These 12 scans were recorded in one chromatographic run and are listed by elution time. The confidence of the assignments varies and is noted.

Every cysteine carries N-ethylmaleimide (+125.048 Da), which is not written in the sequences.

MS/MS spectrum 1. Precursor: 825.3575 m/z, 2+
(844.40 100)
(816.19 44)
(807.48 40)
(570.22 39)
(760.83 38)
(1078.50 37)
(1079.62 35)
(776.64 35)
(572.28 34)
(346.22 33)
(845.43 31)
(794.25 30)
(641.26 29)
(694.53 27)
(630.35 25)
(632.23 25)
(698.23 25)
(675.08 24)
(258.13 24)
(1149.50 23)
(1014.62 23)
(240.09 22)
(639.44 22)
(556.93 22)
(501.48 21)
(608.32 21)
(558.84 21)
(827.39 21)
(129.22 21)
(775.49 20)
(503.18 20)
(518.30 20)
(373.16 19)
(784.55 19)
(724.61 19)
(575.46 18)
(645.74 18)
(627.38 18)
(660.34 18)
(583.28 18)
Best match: (ac)-NTDQASM(ox)PDNTAAQK (highly likely, 85%)
Precursor mass error: +0.3 ppm
Intensity explained: 48%
Bonds covered: 8 of 14
Precursor neutral mass: 1648.700 Da
Labelled peaks:
(844.40 100) (y8)
(816.19 44) (parent-H2O 2+)
(807.48 40) (n/a)
(570.22 39) (n/a)
(760.83 38) (n/a)
(1078.50 37) (y10)
(1079.62 35) (n/a)
(776.64 35) (n/a)
(572.28 34) (b5)
(346.22 33) (y3)
(845.43 31) (y8 iso1)
(794.25 30) (n/a)
(641.26 29) (b6-H2O)
(694.53 27) (n/a)
(630.35 25) (y12-H2O 2+)
(632.23 25) (y6)
(698.23 25) (n/a)
(675.08 24) (n/a)
(258.13 24) (b2)
(1149.50 23) (y11)
(1014.62 23) (n/a)
(240.09 22) (b2-H2O)
(639.44 22) (y12 2+)
(556.93 22) (n/a)
(501.48 21) (n/a)
(608.32 21) (n/a)
(558.84 21) (n/a)
(827.39 21) (y8-NH3)
(129.22 21) (n/a)
(775.49 20) (n/a)
(503.18 20) (n/a)
(518.30 20) (y5)
(373.16 19) (b3)
(784.55 19) (n/a)
(724.61 19) (n/a)
(575.46 18) (y11 2+)
(645.74 18) (n/a)
(627.38 18) (n/a)
(660.34 18) (n/a)
(583.28 18) (n/a)

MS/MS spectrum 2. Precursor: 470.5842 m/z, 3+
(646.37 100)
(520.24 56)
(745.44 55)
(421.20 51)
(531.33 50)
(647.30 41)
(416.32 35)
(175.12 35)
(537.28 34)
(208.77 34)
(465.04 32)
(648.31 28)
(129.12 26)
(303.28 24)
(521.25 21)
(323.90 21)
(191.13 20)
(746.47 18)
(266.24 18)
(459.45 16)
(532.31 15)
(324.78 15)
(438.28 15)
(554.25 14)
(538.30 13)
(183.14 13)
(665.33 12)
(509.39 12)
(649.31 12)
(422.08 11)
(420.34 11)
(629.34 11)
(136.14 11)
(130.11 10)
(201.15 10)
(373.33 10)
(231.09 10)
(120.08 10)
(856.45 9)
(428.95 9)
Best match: KGTEVQVDDIKR with a sodium ion in place of a proton (+21.982 Da) (unlocalised) (highly likely, 90%)
Precursor neutral mass: 1408.731 Da
Labelled peaks:
(646.37 100) (y5)
(520.24 56) (b5-NH3)
(745.44 55) (y6)
(421.20 51) (b4-NH3)
(531.33 50) (y4)
(647.30 41) (y5 iso1)
(416.32 35) (y3)
(175.12 35) (y1)
(537.28 34) (b5)
(208.77 34) (y3 2+)
(465.04 32) (n/a)
(648.31 28) (n/a)
(129.12 26) (n/a)
(303.28 24) (y2)
(521.25 21) (b5-NH3 iso1)
(323.90 21) (y5 2+)
(191.13 20) (n/a)
(746.47 18) (y6 iso1)
(266.24 18) (y4 2+)
(459.45 16) (n/a)
(532.31 15) (y4 iso1)
(324.78 15) (n/a)
(438.28 15) (b4)
(554.25 14) (b10 2+)
(538.30 13) (b5 iso1)
(183.14 13) (n/a)
(665.33 12) (b6)
(509.39 12) (n/a)
(649.31 12) (n/a)
(422.08 11) (b4-NH3 iso1)
(420.34 11) (n/a)
(629.34 11) (y5-NH3)
(136.14 11) (n/a)
(130.11 10) (n/a)
(201.15 10) (n/a)
(373.33 10) (y6 2+)
(231.09 10) (n/a)
(120.08 10) (n/a)
(856.45 9) (y7-NH3)
(428.95 9) (n/a)

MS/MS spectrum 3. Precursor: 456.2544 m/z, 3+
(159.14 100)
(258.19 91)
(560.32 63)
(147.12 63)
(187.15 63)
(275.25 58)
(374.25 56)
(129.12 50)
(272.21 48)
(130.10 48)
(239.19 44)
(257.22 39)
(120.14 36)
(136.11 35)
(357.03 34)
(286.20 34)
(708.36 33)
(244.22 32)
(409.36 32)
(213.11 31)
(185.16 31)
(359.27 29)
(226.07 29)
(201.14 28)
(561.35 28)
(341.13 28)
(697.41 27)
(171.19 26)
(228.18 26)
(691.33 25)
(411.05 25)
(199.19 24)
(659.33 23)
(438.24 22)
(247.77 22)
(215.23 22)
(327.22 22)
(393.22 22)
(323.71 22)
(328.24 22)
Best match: (ac)-KHTLGEVWVQK (more likely than not, 80%)
Precursor neutral mass: 1365.741 Da
Labelled peaks:
(159.14 100) (immonium W)
(258.19 91) (n/a)
(560.32 63) (y4)
(147.12 63) (y1)
(187.15 63) (n/a)
(275.25 58) (y2)
(374.25 56) (y3)
(129.12 50) (y1-H2O)
(272.21 48) (n/a)
(130.10 48) (n/a)
(239.19 44) (n/a)
(257.22 39) (n/a)
(120.14 36) (n/a)
(136.11 35) (n/a)
(357.03 34) (n/a)
(286.20 34) (n/a)
(708.36 33) (b6)
(244.22 32) (n/a)
(409.36 32) (b3)
(213.11 31) (n/a)
(185.16 31) (n/a)
(359.27 29) (n/a)
(226.07 29) (n/a)
(201.14 28) (n/a)
(561.35 28) (n/a)
(341.13 28) (n/a)
(697.41 27) (n/a)
(171.19 26) (b1)
(228.18 26) (n/a)
(691.33 25) (b6-NH3)
(411.05 25) (n/a)
(199.19 24) (n/a)
(659.33 23) (y5)
(438.24 22) (n/a)
(247.77 22) (n/a)
(215.23 22) (n/a)
(327.22 22) (n/a)
(393.22 22) (n/a)
(323.71 22) (n/a)
(328.24 22) (n/a)

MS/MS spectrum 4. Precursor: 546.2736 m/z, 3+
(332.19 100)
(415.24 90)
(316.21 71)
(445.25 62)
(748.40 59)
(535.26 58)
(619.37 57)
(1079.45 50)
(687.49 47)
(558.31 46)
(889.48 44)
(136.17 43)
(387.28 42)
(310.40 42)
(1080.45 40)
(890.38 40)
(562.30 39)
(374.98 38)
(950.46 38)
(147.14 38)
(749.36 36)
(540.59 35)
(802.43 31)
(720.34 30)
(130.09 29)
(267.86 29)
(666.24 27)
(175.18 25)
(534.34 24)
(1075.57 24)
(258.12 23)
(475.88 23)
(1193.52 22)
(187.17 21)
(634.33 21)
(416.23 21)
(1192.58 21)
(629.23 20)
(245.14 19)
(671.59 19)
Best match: unassigned
Precursor neutral mass: 1635.799 Da

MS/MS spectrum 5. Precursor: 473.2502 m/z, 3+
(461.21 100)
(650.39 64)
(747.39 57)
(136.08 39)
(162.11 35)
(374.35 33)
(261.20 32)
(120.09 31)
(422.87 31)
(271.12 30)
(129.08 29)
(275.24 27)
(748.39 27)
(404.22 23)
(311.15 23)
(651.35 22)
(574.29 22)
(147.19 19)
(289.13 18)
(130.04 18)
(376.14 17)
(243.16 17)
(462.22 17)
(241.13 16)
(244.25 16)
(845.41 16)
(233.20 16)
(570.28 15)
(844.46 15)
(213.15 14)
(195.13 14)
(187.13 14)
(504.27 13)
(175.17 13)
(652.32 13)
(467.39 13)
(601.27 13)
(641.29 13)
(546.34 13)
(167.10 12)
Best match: (ac)-VFDGIPPPYDKK (highly likely, 90%)
Precursor mass error: -0.1 ppm
Intensity explained: 68%
Bonds covered: 8 of 11
Precursor neutral mass: 1416.729 Da
Labelled peaks:
(461.21 100) (b4)
(650.39 64) (y5)
(747.39 57) (y6)
(136.08 39) (immonium Y)
(162.11 35) (n/a)
(374.35 33) (y6 2+)
(261.20 32) (a2)
(120.09 31) (immonium F)
(422.87 31) (y7 2+)
(271.12 30) (b2-H2O)
(129.08 29) (y1-H2O)
(275.24 27) (y2)
(748.39 27) (y6 iso1)
(404.22 23) (b3)
(311.15 23) (n/a)
(651.35 22) (y5 iso1)
(574.29 22) (b5)
(147.19 19) (y1)
(289.13 18) (b2)
(130.04 18) (n/a)
(376.14 17) (n/a)
(243.16 17) (n/a)
(462.22 17) (b4 iso1)
(241.13 16) (n/a)
(244.25 16) (n/a)
(845.41 16) (n/a)
(233.20 16) (n/a)
(570.28 15) (n/a)
(844.46 15) (y7)
(213.15 14) (n/a)
(195.13 14) (n/a)
(187.13 14) (n/a)
(504.27 13) (n/a)
(175.17 13) (n/a)
(652.32 13) (n/a)
(467.39 13) (parent-H2O 3+)
(601.27 13) (n/a)
(641.29 13) (n/a)
(546.34 13) (a5)
(167.10 12) (n/a)

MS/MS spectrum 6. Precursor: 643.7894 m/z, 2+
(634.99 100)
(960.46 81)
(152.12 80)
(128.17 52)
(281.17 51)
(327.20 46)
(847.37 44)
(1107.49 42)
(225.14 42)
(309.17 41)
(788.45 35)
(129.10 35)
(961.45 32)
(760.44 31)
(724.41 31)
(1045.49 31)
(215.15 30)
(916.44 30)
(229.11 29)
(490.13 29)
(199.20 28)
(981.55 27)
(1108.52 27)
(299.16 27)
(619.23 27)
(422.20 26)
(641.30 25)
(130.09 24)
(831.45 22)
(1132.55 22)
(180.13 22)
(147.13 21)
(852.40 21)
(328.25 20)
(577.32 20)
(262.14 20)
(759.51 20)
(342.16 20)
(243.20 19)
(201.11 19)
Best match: (ac)-HFILDECDK (highly likely, 85%)
Precursor mass error: -0.5 ppm
Intensity explained: 49%
Bonds covered: 7 of 8
Precursor neutral mass: 1285.564 Da
Labelled peaks:
(634.99 100) (parent-H2O 2+)
(960.46 81) (y7)
(152.12 80) (a1)
(128.17 52) (n/a)
(281.17 51) (n/a)
(327.20 46) (b2)
(847.37 44) (y6)
(1107.49 42) (y8)
(225.14 42) (n/a)
(309.17 41) (b2-H2O)
(788.45 35) (n/a)
(129.10 35) (n/a)
(961.45 32) (y7 iso1)
(760.44 31) (n/a)
(724.41 31) (n/a)
(1045.49 31) (n/a)
(215.15 30) (n/a)
(916.44 30) (n/a)
(229.11 29) (n/a)
(490.13 29) (y3)
(199.20 28) (n/a)
(981.55 27) (n/a)
(1108.52 27) (y8 iso1)
(299.16 27) (a2)
(619.23 27) (y4)
(422.20 26) (b3-H2O)
(641.30 25) (n/a)
(130.09 24) (n/a)
(831.45 22) (n/a)
(1132.55 22) (n/a)
(180.13 22) (b1)
(147.13 21) (y1)
(852.40 21) (n/a)
(328.25 20) (n/a)
(577.32 20) (n/a)
(262.14 20) (y2)
(759.51 20) (n/a)
(342.16 20) (n/a)
(243.20 19) (n/a)
(201.11 19) (n/a)

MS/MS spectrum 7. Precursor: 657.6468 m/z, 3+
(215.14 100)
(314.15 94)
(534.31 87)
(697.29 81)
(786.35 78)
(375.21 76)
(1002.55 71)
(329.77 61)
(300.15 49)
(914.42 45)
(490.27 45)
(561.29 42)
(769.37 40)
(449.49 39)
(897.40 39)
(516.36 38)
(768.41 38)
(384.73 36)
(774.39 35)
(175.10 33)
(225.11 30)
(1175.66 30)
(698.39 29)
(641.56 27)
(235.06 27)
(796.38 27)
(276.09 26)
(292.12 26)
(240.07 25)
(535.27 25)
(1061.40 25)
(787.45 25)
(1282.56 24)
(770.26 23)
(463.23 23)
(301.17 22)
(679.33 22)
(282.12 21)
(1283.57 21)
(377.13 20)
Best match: (ac)-SLGYAYVNFQQPADAER (highly likely, 85%)
Precursor mass error: +0.8 ppm
Intensity explained: 65%
Bonds covered: 13 of 16
Precursor neutral mass: 1969.919 Da
Labelled peaks:
(215.14 100) (a2)
(314.15 94) (n/a)
(534.31 87) (b5)
(697.29 81) (b6)
(786.35 78) (y7)
(375.21 76) (y3)
(1002.55 71) (n/a)
(329.77 61) (y6 2+)
(300.15 49) (b3)
(914.42 45) (y8)
(490.27 45) (y4)
(561.29 42) (y5)
(769.37 40) (y7-NH3)
(449.49 39) (n/a)
(897.40 39) (n/a)
(516.36 38) (n/a)
(768.41 38) (y7-H2O or a7)
(384.73 36) (n/a)
(774.39 35) (n/a)
(175.10 33) (y1)
(225.11 30) (b2-H2O)
(1175.66 30) (y10)
(698.39 29) (b6 iso1)
(641.56 27) (n/a)
(235.06 27) (n/a)
(796.38 27) (b7)
(276.09 26) (n/a)
(292.12 26) (n/a)
(240.07 25) (n/a)
(535.27 25) (b5 iso1)
(1061.40 25) (y9)
(787.45 25) (y7 iso1)
(1282.56 24) (n/a)
(770.26 23) (y7-NH3 iso1)
(463.23 23) (b4)
(301.17 22) (n/a)
(679.33 22) (b6-H2O)
(282.12 21) (b3-H2O)
(1283.57 21) (n/a)
(377.13 20) (n/a)

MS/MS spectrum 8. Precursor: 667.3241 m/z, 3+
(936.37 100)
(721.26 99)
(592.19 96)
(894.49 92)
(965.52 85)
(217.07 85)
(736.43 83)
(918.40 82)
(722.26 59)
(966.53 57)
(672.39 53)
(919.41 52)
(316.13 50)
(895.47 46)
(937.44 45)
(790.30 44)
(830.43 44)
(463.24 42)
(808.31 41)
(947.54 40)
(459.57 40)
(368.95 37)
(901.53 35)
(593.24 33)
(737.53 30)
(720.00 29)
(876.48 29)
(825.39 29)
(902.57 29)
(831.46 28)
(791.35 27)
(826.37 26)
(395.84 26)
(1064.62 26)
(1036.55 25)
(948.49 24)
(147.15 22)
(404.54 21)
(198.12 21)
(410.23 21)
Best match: not identified
Precursor neutral mass: 1998.950 Da

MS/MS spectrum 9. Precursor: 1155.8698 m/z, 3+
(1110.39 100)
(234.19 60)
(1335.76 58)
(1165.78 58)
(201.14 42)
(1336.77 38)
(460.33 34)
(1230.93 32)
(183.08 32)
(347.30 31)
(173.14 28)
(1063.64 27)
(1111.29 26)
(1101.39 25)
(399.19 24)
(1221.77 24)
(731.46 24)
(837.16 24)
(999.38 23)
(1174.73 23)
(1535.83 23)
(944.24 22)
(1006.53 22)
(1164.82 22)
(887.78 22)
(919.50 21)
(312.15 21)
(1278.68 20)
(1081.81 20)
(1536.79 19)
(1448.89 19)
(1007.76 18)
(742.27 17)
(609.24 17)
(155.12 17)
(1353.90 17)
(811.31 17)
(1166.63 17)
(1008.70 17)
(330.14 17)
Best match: ESESCDCLQGFQLTHSLGGGTGSGMGTLLISK isolated at M+2 (highly likely, 95%)
Intensity explained: 59%
Bonds covered: 19 of 31
Precursor neutral mass: 3464.588 Da (M+2 peak)
Labelled peaks:
(1110.39 100) (y23 2+)
(234.19 60) (y2)
(1335.76 58) (y15)
(1165.78 58) (n/a)
(201.14 42) (n/a)
(1336.77 38) (y15 iso1)
(460.33 34) (y4)
(1230.93 32) (y25 2+)
(183.08 32) (n/a)
(347.30 31) (y3)
(173.14 28) (n/a)
(1063.64 27) (y11)
(1111.29 26) (n/a)
(1101.39 25) (n/a)
(399.19 24) (n/a)
(1221.77 24) (y13)
(731.46 24) (y7)
(837.16 24) (y18 2+)
(999.38 23) (n/a)
(1174.73 23) (n/a)
(1535.83 23) (y17)
(944.24 22) (y20 2+)
(1006.53 22) (y10)
(1164.82 22) (y12)
(887.78 22) (y19 2+)
(919.50 21) (y9)
(312.15 21) (n/a)
(1278.68 20) (y14)
(1081.81 20) (y22 2+)
(1536.79 19) (y17 iso1)
(1448.89 19) (y16)
(1007.76 18) (n/a)
(742.27 17) (n/a)
(609.24 17) (n/a)
(155.12 17) (n/a)
(1353.90 17) (n/a)
(811.31 17) (n/a)
(1166.63 17) (n/a)
(1008.70 17) (n/a)
(330.14 17) (n/a)

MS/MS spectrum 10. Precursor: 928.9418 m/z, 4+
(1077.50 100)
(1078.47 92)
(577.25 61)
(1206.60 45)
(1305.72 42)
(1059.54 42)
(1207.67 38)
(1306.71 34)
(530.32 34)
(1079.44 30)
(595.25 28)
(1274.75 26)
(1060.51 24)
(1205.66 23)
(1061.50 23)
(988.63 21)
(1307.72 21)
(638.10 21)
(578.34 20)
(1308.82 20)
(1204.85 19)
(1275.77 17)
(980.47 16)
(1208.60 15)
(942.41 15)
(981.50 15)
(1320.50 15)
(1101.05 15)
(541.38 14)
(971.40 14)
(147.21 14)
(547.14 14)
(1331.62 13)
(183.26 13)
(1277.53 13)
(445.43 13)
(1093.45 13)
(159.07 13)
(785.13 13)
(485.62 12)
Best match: KIGYNPDTVAFVPISGWNGDNM(ox)LEPSAN(deam)MPWFK (more likely than not, 75%); KIGYNPDTVAFVPISGWN(deam)GDNM(ox)LEPSANMPWFK (less likely, 5%)
The peaks do not settle the modification site.
Precursor neutral mass: 3711.738 Da
Labelled peaks under the best match:
(1077.50 100) (n/a)
(1078.47 92) (y9)
(577.25 61) (y4)
(1206.60 45) (b11)
(1305.72 42) (b12)
(1059.54 42) (b10)
(1207.67 38) (b11 iso1)
(1306.71 34) (b12 iso1)
(530.32 34) (b10 2+)
(1079.44 30) (y9 iso1)
(595.25 28) (n/a)
(1274.75 26) (n/a)
(1060.51 24) (n/a)
(1205.66 23) (n/a)
(1061.50 23) (n/a)
(988.63 21) (b9)
(1307.72 21) (n/a)
(638.10 21) (n/a)
(578.34 20) (y4 iso1)
(1308.82 20) (n/a)
(1204.85 19) (y21 2+)
(1275.77 17) (n/a)
(980.47 16) (b18 2+)
(1208.60 15) (n/a)
(942.41 15) (n/a)
(981.50 15) (n/a)
(1320.50 15) (y11)
(1101.05 15) (n/a)
(541.38 14) (n/a)
(971.40 14) (b9-NH3 or b18-H2O 2+)
(147.21 14) (y1)
(547.14 14) (n/a)
(1331.62 13) (n/a)
(183.26 13) (n/a)
(1277.53 13) (n/a)
(445.43 13) (b8 2+)
(1093.45 13) (n/a)
(159.07 13) (immonium W)
(785.13 13) (n/a)
(485.62 12) (n/a)

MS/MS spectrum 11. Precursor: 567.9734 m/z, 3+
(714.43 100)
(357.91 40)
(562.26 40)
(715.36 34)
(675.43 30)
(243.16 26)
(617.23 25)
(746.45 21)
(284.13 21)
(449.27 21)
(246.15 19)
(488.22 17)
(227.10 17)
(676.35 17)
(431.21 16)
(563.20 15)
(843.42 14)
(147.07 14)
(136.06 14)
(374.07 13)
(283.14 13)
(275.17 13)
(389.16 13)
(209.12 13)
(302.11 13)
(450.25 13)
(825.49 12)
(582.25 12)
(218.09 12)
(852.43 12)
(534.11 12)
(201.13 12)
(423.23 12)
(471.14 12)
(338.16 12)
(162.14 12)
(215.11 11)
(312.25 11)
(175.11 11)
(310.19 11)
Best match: (ac)-ATSFLLALEPELEAR (highly likely, 90%)
Precursor mass error: -0.1 ppm
Intensity explained: 54%
Bonds covered: 11 of 14
Precursor neutral mass: 1700.898 Da
Labelled peaks:
(714.43 100) (y6)
(357.91 40) (y6 2+)
(562.26 40) (n/a)
(715.36 34) (y6 iso1)
(675.43 30) (b6)
(243.16 26) (n/a)
(617.23 25) (y5)
(746.45 21) (b7)
(284.13 21) (b3-H2O)
(449.27 21) (b4)
(246.15 19) (y2)
(488.22 17) (y4)
(227.10 17) (n/a)
(676.35 17) (b6 iso1)
(431.21 16) (b4-H2O)
(563.20 15) (n/a)
(843.42 14) (y7)
(147.07 14) (n/a)
(136.06 14) (n/a)
(374.07 13) (n/a)
(283.14 13) (n/a)
(275.17 13) (n/a)
(389.16 13) (n/a)
(209.12 13) (n/a)
(302.11 13) (b3)
(450.25 13) (n/a)
(825.49 12) (n/a)
(582.25 12) (n/a)
(218.09 12) (n/a)
(852.43 12) (n/a)
(534.11 12) (n/a)
(201.13 12) (n/a)
(423.23 12) (n/a)
(471.14 12) (n/a)
(338.16 12) (n/a)
(162.14 12) (n/a)
(215.11 11) (b2)
(312.25 11) (n/a)
(175.11 11) (y1)
(310.19 11) (n/a)

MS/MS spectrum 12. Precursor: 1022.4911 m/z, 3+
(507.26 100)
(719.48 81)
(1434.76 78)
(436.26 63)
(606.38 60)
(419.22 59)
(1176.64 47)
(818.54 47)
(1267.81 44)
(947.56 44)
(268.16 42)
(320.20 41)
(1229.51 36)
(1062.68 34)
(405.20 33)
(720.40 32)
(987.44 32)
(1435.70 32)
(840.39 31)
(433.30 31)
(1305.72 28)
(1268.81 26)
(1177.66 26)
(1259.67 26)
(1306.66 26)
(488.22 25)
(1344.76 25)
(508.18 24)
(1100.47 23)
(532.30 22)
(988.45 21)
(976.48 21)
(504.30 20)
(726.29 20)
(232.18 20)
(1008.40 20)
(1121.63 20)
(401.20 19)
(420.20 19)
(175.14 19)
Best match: ITAFVPNDGCLN(deam)FIEENDEVLVAGFGR (about even, 50%); ITAFVPN(deam)DGCLNFIEENDEVLVAGFGR (less likely, 30%); ITAFVPNDGCLNFIEEN(deam)DEVLVAGFGR (less likely, 10%)
The peaks do not settle the modification site.
Precursor neutral mass: 3064.451 Da
Labelled peaks under the best match:
(507.26 100) (y5)
(719.48 81) (y7)
(1434.76 78) (y13)
(436.26 63) (y4)
(606.38 60) (y6)
(419.22 59) (y4-NH3)
(1176.64 47) (y11)
(818.54 47) (y8)
(1267.81 44) (y22 2+)
(947.56 44) (y9)
(268.16 42) (n/a)
(320.20 41) (n/a)
(1229.51 36) (n/a)
(1062.68 34) (y10)
(405.20 33) (n/a)
(720.40 32) (y7 iso1)
(987.44 32) (n/a)
(1435.70 32) (y13 iso1)
(840.39 31) (n/a)
(433.30 31) (b4)
(1305.72 28) (y12)
(1268.81 26) (n/a)
(1177.66 26) (y11 iso1)
(1259.67 26) (n/a)
(1306.66 26) (y12 iso1)
(488.22 25) (n/a)
(1344.76 25) (n/a)
(508.18 24) (y5 iso1)
(1100.47 23) (n/a)
(532.30 22) (b5)
(988.45 21) (n/a)
(976.48 21) (n/a)
(504.30 20) (a5)
(726.29 20) (n/a)
(232.18 20) (y2)
(1008.40 20) (n/a)
(1121.63 20) (n/a)
(401.20 19) (n/a)
(420.20 19) (y4-NH3 iso1)
(175.14 19) (y1)

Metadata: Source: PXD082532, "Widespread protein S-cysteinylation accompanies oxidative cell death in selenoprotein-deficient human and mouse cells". The study covers Homo sapiens and Mus musculus. The study asks whether disrupting selenocysteine metabolism upstream of GPX4 drives oxidative cell death, measuring protein S-cysteinylation. PSTK-knockout human HT-1080 cells and Txnrd1-knockout mouse Pfa1 cells were treated with or without buthionine sulfoximine to deplete glutathione, in the presence of liproxstatin-1, and cysteinylated, NEM-capped and unmodified cysteines were quantified in the same run. In situ TCA precipitation, lysis with NEM thiol blocking, acetone re-precipitation, in-gel trypsin digestion; C18 nanoLC 130-min gradient, Orbitrap Fusion Lumos with FAIMS (-40/-55/-70 V), DDA with HCD and ion-trap MS2. Digestion protease: trypsin. How were the spectra acquired? On Orbitrap Fusion Lumos, using HCD. MS2 resolution: low (0.5 m/z tolerance).